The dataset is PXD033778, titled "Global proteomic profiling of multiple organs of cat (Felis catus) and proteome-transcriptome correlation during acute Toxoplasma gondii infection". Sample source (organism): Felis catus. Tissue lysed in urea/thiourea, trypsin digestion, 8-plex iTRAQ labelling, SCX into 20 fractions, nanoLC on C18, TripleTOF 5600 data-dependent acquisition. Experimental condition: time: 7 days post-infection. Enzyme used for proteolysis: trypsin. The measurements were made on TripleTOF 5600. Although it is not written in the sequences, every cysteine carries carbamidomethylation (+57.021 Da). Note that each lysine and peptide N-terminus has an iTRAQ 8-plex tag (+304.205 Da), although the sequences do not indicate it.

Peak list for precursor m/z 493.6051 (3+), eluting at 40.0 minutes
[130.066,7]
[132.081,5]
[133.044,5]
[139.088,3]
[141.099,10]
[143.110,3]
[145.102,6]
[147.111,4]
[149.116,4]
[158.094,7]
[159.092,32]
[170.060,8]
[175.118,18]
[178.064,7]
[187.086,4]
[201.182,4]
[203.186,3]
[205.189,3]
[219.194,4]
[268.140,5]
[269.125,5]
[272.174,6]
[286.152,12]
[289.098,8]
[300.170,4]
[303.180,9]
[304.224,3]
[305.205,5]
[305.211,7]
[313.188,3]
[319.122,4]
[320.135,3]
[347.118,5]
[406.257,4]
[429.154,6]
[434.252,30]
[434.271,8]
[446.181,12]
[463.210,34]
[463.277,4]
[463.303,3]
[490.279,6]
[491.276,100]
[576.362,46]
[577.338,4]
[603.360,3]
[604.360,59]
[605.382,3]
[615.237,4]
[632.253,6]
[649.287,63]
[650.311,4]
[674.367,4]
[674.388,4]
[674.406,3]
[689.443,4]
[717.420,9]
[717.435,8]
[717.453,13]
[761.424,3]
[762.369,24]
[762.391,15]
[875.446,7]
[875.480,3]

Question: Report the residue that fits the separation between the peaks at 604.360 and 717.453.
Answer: Gap: 113.093 | Match: leucine or isoleucine (L/I) | Residue mass: 113.084

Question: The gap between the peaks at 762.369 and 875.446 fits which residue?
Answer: Observed difference: 113.077. Matching residue: leucine or isoleucine (L/I). Residue mass: 113.084.

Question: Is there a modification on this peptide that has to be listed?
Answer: None to report.

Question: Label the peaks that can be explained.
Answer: 133.044 [C(cam) immonium], 158.094 [y1-17], 159.092 [W immonium], 175.118 [y1], 272.174 [int(LW-28)], 286.152 [y2-17], 289.098 [int(CQ)], 300.170 [int(LW)], 303.180 [y2], 305.211 [tag ion], 319.122 [int(WC-28)], 347.118 [int(WC)], 406.257 [a1], 434.252 [b1], 446.181 [y3-17], 463.210 [y3], 463.277 [a2], 491.276 [b2], 576.362 [a3], 604.360 [b3], 632.253 [y4-17], 649.287 [y4], 717.453 [b4], 762.369 [y5], 875.446 [y6]

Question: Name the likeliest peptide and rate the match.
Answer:
#1 EGLLLWCQR [99%]

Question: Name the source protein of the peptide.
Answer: Actinin alpha 4 (ACTN4, A0ABI8AA22), residues 280 to 288; it is shared, with other genes numbering 3.